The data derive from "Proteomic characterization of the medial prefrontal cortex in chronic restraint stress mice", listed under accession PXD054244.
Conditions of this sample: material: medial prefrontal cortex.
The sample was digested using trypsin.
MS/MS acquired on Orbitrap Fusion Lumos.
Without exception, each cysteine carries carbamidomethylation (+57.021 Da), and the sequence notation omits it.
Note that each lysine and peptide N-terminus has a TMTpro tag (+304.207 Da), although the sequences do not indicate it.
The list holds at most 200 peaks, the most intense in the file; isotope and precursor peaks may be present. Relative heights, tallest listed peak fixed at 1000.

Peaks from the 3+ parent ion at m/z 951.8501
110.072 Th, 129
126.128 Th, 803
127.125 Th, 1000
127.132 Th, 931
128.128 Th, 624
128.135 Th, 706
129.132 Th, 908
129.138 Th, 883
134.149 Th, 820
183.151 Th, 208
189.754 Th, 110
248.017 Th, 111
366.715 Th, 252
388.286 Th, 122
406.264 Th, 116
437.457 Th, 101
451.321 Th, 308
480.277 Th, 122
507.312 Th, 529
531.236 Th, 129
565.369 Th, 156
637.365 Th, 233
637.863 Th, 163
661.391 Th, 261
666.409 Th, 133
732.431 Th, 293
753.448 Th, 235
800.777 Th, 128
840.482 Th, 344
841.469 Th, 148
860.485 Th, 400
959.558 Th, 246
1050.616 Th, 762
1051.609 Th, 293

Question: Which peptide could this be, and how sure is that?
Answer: TTPGAQVSNLGMENVPLSSTNK
How sure: very strong, 99%
Alternative assignments: none

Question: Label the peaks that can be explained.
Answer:
126.128,tag reporter
127.125,tag reporter
127.132,tag reporter
128.128,tag reporter
128.135,tag reporter
129.132,tag reporter
129.138,tag reporter
134.149,tag reporter
406.264,b1+
451.321,y1+
507.312,b2+
565.369,y2+
661.391,b4+
666.409,y3+
732.431,b5+
753.448,y4+
840.482,y5+
860.485,b6+
959.558,b7+
1050.616,y7+

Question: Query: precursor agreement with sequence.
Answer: By calculation the m/z is 951.8472, which means an error of +3.0 ppm.